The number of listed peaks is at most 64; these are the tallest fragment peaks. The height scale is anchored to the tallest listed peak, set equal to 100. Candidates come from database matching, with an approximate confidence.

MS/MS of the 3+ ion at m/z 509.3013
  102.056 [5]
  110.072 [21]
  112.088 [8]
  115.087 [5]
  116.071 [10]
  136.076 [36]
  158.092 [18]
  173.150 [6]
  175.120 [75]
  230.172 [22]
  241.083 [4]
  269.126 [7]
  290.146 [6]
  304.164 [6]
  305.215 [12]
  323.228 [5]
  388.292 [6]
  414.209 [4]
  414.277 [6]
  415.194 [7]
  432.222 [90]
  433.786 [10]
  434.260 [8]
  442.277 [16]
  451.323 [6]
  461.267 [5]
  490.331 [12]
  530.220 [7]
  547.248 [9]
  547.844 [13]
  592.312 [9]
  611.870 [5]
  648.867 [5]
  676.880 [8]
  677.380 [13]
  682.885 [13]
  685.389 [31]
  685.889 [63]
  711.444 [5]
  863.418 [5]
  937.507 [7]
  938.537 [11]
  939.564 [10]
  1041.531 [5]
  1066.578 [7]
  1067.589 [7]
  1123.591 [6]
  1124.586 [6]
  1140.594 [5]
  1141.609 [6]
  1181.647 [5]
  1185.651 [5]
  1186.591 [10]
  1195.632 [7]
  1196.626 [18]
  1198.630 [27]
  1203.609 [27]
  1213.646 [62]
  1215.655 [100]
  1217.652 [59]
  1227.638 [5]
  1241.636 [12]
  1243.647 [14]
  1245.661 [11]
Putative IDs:
- [TMTpro]-EK[TMTpro]IDQER (confidence 99%)
PTMs: a TMTpro tag on the N-terminus and a TMTpro tag on K2; Formula: C53[13C]14H114N14[15N]4O21; Calculated monoisotopic mass: 1524.8757 Da; Precursor error: +4.2 ppm; Intensity explained: 28%; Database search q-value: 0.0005; Neutral mass: 1524.882 Da
Assignments: 432.22 -> y(3) | 175.12 -> y(1) | 158.09 -> y(1)-NH3 | 547.84 -> b(4) 2+ | 305.22 -> cleaved tag | 490.33 -> b(3) 2+ | 433.79 -> b(2) 2+ | 547.25 -> y(4) | 112.09 -> imm R-NH3 | 434.26 -> b(1) | 530.22 -> y(4)-NH3 | 415.19 -> y(3)-NH3 | 304.16 -> y(2) | 611.87 -> b(5) 2+ | 102.06 -> imm E | 414.21 -> y(3)-H2O

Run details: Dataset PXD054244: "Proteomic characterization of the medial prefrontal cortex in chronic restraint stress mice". Sample organism: Mus musculus. The sample: material: medial prefrontal cortex. The digest was prepared with trypsin. Tandem mass spectra were obtained on Orbitrap Fusion Lumos.